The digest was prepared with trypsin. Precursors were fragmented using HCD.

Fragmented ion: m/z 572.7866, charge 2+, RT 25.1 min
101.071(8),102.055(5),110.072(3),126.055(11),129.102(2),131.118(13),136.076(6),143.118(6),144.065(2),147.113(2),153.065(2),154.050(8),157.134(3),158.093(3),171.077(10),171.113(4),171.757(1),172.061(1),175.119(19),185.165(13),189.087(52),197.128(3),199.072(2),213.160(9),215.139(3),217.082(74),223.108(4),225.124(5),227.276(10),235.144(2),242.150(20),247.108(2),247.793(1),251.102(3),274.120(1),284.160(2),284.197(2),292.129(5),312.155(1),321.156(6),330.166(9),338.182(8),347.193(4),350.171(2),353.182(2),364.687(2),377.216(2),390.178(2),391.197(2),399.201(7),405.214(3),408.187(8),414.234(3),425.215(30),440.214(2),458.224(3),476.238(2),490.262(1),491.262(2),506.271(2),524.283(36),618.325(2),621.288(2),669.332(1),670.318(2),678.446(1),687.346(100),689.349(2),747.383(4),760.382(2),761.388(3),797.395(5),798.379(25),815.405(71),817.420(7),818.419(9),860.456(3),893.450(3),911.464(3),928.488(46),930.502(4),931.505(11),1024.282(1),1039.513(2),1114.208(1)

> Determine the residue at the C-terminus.
Arginine, R.

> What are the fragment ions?
175.119 -> y1, 338.182 -> y2, 425.215 -> y3, 524.283 -> y4, 687.346 -> y5, 815.405 -> y6, 928.488 -> y7, 217.082 -> b2, 330.166 -> b3, 458.224 -> b4, 621.288 -> b5, 158.093 -> y1-NH3, 321.156 -> y2-NH3, 408.187 -> y3-NH3, 506.271 -> y4-H2O, 669.332 -> y5-H2O, 670.318 -> y5-NH3, 797.395 -> y6-H2O, 798.379 -> y6-NH3, 399.201 -> y6-H2O++, 911.464 -> y7-NH3, 1039.513 -> y8-H2O, 199.072 -> b2-H2O, 312.155 -> b3-H2O, 440.214 -> b4-H2O, 189.087 -> a2, 223.108 -> internal SY-CO, 242.150 -> internal LQ, 251.102 -> internal SY, 292.129 -> internal QY, 350.171 -> internal YVS, 391.197 -> internal QYV, 405.214 -> internal LQY, 101.071 -> imm(Q), 102.055 -> imm(E), 136.076 -> imm(Y)

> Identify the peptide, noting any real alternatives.
SELQYVSYR 99%

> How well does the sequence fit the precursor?
The computed m/z is 572.7853; the error is therefore +2.3 ppm.

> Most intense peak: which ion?
That peak, m/z 687.346, is y5: the last 5 residues (YVSYR), charge 1+.

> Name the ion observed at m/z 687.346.
m/z 687.346 represents y5, namely the last 5 residues (YVSYR), charge 1+.

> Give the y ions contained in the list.
y1, y2, y3, y4, y5, y6 and y7.